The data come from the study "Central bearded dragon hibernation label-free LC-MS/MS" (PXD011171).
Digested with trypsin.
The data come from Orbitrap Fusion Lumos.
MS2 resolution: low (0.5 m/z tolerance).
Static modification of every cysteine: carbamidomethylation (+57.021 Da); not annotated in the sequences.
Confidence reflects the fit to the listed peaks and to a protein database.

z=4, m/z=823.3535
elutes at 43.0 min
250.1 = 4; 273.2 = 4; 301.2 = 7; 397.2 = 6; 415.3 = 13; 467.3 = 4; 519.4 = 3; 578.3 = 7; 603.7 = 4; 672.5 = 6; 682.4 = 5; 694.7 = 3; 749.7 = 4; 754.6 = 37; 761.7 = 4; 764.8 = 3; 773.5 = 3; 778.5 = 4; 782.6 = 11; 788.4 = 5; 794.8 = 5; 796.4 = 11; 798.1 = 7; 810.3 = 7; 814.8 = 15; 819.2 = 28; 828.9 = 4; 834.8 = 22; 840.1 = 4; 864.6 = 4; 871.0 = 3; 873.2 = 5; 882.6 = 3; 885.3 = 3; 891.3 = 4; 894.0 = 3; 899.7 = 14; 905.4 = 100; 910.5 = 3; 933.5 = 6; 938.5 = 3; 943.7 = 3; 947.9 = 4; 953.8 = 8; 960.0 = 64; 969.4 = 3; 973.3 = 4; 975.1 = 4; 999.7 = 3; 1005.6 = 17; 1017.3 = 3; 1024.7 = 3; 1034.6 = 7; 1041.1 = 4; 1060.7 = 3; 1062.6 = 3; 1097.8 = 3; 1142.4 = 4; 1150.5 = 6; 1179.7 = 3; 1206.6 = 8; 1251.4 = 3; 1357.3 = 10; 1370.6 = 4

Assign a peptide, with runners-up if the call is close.
  NYHYPDGYGRPYEDGYHGSEHNYGSLSR (prob. 0.99)

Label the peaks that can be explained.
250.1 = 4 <a2>; 273.2 = 4 <unknown>; 301.2 = 7 <unknown>; 397.2 = 6 <b3-H2O>; 415.3 = 13 <b3>; 467.3 = 4 <y8^2+>; 519.4 = 3 <y5>; 578.3 = 7 <b4>; 603.7 = 4 <unknown>; 672.5 = 6 <unknown>; 682.4 = 5 <y6>; 694.7 = 3 <unknown>; 749.7 = 4 <unknown>; 754.6 = 37 <unknown>; 761.7 = 4 <unknown>; 764.8 = 3 <unknown>; 773.5 = 3 <unknown>; 778.5 = 4 <y7-H2O>; 782.6 = 11 <y14^2+>; 788.4 = 5 <unknown>; 794.8 = 5 <unknown>; 796.4 = 11 <y7>; 798.1 = 7 <unknown>; 810.3 = 7 <unknown>; 814.8 = 15 <unknown>; 819.2 = 28 <prec-H2O^4+>; 828.9 = 4 <unknown>; 834.8 = 22 <y22^3+>; 840.1 = 4 <y15^2+>; 864.6 = 4 <unknown>; 871.0 = 3 <unknown>; 873.2 = 5 <unknown>; 882.6 = 3 <unknown>; 885.3 = 3 <unknown>; 891.3 = 4 <unknown>; 894.0 = 3 <unknown>; 899.7 = 14 <unknown>; 905.4 = 100 <y24^3+>; 910.5 = 3 <unknown>; 933.5 = 6 <y8>; 938.5 = 3 <unknown>; 943.7 = 3 <unknown>; 947.9 = 4 <unknown>; 953.8 = 8 <unknown>; 960.0 = 64 <unknown>; 969.4 = 3 <unknown>; 973.3 = 4 <unknown>; 975.1 = 4 <unknown>; 999.7 = 3 <unknown>; 1005.6 = 17 <y26^3+>; 1017.3 = 3 <unknown>; 1024.7 = 3 <unknown>; 1034.6 = 7 <unknown>; 1041.1 = 4 <unknown>; 1060.7 = 3 <unknown>; 1062.6 = 3 <unknown>; 1097.8 = 3 <unknown>; 1142.4 = 4 <unknown>; 1150.5 = 6 <unknown>; 1179.7 = 3 <b20^2+>; 1206.6 = 8 <unknown>; 1251.4 = 3 <unknown>; 1357.3 = 10 <y24^2+>; 1370.6 = 4 <unknown>

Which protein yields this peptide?
Catenin delta-1 isoform X1 (CTNND1, A0A6J0TII9), residues 207 to 234.

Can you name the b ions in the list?
b3, b4 and b20.

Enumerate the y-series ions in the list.
y5, y6, y7, y8, y14, y15, y22, y24 and y26.